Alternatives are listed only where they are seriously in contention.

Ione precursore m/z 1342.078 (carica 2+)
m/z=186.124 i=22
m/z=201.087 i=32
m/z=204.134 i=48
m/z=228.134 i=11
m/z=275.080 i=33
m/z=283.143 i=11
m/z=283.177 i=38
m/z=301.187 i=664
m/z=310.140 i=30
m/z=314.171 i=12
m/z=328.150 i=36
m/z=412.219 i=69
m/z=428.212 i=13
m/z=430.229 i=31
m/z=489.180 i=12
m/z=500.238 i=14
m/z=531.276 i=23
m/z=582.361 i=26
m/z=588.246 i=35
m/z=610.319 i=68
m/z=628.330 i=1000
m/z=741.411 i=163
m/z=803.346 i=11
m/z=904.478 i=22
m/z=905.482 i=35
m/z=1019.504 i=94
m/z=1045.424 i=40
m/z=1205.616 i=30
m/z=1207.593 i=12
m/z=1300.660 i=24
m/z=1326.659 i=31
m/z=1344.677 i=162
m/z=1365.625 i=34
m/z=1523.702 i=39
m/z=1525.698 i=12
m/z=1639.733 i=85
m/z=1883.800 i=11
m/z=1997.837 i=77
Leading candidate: AEINC[Carbamidomethyl]VDNEDGTC[Carbamidomethyl]SVDYLPTEPGK [0.99]
Elemental formula: C110H171N29O45S2 | Calculated mass: 2682.1425 Da | Share of listed intensity explained: 83% | Backbone bonds with an ion: 15 of 23 | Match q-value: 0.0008 | Protein: Calponin-homology (CH) domain-containing protein (NEMVEDRAFT_v1g239614, A7RNL3) | Taxon: Nematostella vectensis | Order taken from the database: A1-E2, V6-E9, G11-T12, C13-V15, G23-K24
Fragment annotation: y2-H2O (186.124), b2 (201.087), y2 (204.134), internal IN (228.134), internal NC[Carbamidomethyl] (275.080), y3-H2O (283.177), y3 (301.187), internal PTE-H2O (310.140), b3 (314.171), internal PTE (328.150), y4-H2O (412.219), b4 (428.212), y4 (430.229), internal NC[Carbamidomethyl]VD (489.180), y5 (531.276), b5 (588.246), y6-H2O (610.319), y6 (628.330), y7 (741.411), y8 (904.478), y9 (1019.504), b9 (1045.424), y12 (1365.625), y14 (1523.702)

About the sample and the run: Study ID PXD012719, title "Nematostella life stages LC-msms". The specimen is from Nematostella vectensis. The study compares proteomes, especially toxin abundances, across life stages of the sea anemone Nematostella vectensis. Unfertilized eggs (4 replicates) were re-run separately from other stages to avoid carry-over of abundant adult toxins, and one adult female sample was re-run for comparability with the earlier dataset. The peptides come from proteins digested with trypsin. Run on Q Exactive. Fragment m/z values are singly charged equivalents where a charge could be assigned, and as recorded otherwise.